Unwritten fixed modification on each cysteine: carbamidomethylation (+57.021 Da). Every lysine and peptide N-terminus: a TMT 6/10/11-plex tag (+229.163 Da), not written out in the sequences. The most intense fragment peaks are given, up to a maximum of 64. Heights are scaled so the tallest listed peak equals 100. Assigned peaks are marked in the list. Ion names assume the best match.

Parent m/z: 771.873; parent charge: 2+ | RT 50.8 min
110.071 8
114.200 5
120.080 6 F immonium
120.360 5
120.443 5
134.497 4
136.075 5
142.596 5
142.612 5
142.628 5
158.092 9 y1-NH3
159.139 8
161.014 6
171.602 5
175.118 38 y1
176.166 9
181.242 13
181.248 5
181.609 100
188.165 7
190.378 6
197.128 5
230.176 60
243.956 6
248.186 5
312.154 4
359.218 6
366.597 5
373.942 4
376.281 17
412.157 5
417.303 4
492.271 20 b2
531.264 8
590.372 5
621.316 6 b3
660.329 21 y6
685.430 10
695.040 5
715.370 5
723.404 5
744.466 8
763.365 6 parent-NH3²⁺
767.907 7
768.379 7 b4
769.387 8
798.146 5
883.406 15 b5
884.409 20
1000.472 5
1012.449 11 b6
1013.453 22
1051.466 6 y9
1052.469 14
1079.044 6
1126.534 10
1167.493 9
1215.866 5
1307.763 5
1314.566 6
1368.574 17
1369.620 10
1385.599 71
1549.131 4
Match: FDEFDELAGDR (0.99)
Chemical formula: C65[13C]4H100N15[15N]O24
Calculated mass: 1541.7201 Da
Intensity explained: 20%
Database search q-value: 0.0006
Source protein: Acetyl-coenzyme A carboxylase carboxyl transferase subunit alpha (accA, P0ABD6)
Residues: 83-93
Species: Escherichia coli
Cleavage: one end was not made by the enzyme

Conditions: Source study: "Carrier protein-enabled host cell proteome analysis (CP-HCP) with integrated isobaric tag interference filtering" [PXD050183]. Sample origin: Escherichia coli. Recorded for this sample: strain: DH5-alpha; material: cell lysate digest; medium: LB broth. The digestion used trypsin. MS instrument: Orbitrap Fusion | fragmentation: HCD.